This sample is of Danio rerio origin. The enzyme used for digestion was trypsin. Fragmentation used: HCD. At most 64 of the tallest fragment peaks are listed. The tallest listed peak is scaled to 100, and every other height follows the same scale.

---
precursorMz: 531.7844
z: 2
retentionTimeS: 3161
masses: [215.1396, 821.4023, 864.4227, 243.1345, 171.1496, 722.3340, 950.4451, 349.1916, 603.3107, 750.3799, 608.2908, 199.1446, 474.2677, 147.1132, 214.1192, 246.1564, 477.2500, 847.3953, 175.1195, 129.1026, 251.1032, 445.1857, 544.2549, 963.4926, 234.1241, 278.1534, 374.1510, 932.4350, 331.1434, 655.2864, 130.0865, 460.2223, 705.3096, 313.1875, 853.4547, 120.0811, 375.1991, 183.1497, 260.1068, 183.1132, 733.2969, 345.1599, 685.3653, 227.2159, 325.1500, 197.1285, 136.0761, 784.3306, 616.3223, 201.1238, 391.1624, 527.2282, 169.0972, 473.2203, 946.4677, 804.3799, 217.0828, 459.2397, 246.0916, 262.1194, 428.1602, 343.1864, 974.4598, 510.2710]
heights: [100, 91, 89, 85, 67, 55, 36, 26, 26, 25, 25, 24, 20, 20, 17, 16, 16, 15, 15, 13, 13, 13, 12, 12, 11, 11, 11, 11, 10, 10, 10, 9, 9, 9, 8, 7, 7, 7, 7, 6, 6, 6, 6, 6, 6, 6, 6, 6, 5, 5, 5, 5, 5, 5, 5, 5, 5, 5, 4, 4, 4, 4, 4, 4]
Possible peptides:
1. VVNFEVEAR, probability 0.99
Modifications: none; Elemental formula: C47H75N13O15; Calculated monoisotopic mass: 1061.5506 Da; Precursor mass error: +3.5 ppm; Matched intensity: 31%; Bond coverage: 8 of 8; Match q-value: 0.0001; Protein match: Copine-3 (cpne3, F1Q9D2); Residues: 140-148; Protein's organism: Danio rerio; Neutral mass: 1061.554 Da
Peaks accounted for:
- 120.0811: imm. F
- 171.1496: a(2)
- 175.1195: y(1)
- 199.1446: b(2)
- 246.1564: y(2)
- 313.1875: b(3)
- 375.1991: y(3)
- 391.1624: int NFE
- 474.2677: y(4)
- 603.3107: y(5)
- 750.3799: y(6)
- 847.3953: y(7)-NH3
- 864.4227: y(7)
- 946.4677: y(8)-NH3
- 963.4926: y(8)
Likely co-fragmented peptide: LEVNMQAMK (2+), giving y(1) 147.1132, b(2) 243.1345, y(2) 278.1534, y(3) 349.1916, y(4) 477.2500, y(5) 608.2908, y(6) 722.3340, y(7) 821.4023, y(8) 950.4451